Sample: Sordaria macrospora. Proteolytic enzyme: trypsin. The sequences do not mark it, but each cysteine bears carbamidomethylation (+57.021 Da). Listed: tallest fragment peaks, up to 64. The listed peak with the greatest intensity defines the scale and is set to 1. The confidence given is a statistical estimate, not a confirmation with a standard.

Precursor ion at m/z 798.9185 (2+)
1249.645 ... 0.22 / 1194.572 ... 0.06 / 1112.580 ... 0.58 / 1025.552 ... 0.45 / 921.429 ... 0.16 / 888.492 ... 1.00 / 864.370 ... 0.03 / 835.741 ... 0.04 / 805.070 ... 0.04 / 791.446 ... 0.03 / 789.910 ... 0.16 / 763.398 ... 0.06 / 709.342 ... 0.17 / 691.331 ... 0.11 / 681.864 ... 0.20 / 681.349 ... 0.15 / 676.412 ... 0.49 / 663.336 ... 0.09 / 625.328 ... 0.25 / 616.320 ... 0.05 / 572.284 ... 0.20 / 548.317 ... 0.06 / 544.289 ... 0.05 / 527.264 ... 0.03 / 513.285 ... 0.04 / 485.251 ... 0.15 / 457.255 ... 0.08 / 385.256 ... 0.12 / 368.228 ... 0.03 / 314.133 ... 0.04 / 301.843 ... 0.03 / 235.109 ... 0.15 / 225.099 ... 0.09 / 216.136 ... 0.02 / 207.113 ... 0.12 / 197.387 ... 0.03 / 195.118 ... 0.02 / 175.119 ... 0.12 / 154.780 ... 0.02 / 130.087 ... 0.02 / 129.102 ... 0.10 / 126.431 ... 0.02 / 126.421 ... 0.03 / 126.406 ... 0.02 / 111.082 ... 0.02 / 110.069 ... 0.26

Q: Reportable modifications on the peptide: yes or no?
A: No reportable modification.

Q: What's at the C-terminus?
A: Arginine (R).

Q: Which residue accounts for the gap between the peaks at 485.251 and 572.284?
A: It works out to 87.033, which fits serine (S) (residue mass 87.032).

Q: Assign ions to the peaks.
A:
ion	m/z
y1 +R	175.119
y3 +PL	385.256
y4 +Y	548.317
y5 +K	676.412
y6 +D	791.446
y7 +P	888.492
y8 +H	1025.552
y8^2	513.285
y9 +S	1112.580
y10 +H	1249.645
y10^2	625.328
y11^2 +L	681.864
y12^2 +Y	763.398
b2 +AY	235.109
b4 +LH	485.251
b5 +S	572.284
b6 +H	709.342
b8 +PD	921.429
y3-17	368.228
y10-18^2	616.320
b6-18	691.331
b10-18	1194.572
a2	207.113
a4	457.255
a5	544.289
a6	681.349
p-18^2	789.910
internal HS	225.099
imm(H)	110.069

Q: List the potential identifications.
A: AYLHSHPDKYPLR 99%

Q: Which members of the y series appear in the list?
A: y1, y3, y4, y5, y6, y7, y8, y9, y10, y11 and y12.

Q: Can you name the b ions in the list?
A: b2, b4, b5, b6 and b8.

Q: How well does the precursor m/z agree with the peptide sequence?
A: By calculation the m/z is 798.9177, which means an error of +1.0 ppm.

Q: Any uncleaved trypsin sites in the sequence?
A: 1, namely after K9.